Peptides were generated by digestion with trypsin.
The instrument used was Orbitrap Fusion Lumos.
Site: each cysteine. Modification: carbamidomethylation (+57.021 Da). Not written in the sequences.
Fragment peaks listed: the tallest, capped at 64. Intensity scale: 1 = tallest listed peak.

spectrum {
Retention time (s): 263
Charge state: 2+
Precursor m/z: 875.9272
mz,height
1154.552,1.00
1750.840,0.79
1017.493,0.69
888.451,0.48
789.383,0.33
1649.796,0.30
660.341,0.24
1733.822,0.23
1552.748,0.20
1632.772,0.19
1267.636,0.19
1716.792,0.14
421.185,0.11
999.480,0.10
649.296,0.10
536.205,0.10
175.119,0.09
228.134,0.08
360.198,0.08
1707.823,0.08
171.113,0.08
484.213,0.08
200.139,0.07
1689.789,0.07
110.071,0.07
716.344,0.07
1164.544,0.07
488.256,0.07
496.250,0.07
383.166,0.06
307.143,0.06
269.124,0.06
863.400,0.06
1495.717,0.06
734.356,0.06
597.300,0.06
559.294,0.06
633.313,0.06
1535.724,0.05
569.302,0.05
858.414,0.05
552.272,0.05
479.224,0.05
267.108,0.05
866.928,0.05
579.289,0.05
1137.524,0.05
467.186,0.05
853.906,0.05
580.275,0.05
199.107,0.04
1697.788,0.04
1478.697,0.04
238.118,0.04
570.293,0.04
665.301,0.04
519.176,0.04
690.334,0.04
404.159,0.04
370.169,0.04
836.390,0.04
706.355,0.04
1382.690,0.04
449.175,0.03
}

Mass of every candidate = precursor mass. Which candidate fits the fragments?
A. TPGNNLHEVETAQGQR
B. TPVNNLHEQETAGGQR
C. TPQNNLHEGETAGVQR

A; TPGNNLHEVETAQGQR. Matched b and y ions: 19 for A, 6 for B and 4 for C.

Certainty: 99%
Interpreted peaks:
imm(H): 110.071
a2: 171.113
y1: 175.119
b2: 199.107
a3: 228.134
b3-H2O: 238.118
int(HE): 267.108
int(PGN): 269.124
y3: 360.198
b4: 370.169
int(PGNN): 383.166
b5-NH3: 467.186
b5: 484.213
y4: 488.256
int(PGNNL): 496.250
y5: 559.294
a6: 569.302
b6-H2O: 579.289
b6-NH3: 580.275
b6: 597.300
int(PGNNLH): 633.313
y6: 660.341
b7-H2O: 716.344
b7: 734.356
y7: 789.383
b8: 863.400
precursor-H2O++: 866.928
y8: 888.451
y9-H2O: 999.480
y9: 1017.493
y10-NH3: 1137.524
y10: 1154.552
y11: 1267.636
y13-NH3: 1478.697
y13: 1495.717
y14-NH3: 1535.724
y14: 1552.748
y15-NH3: 1632.772
y15: 1649.796
precursor: 1750.840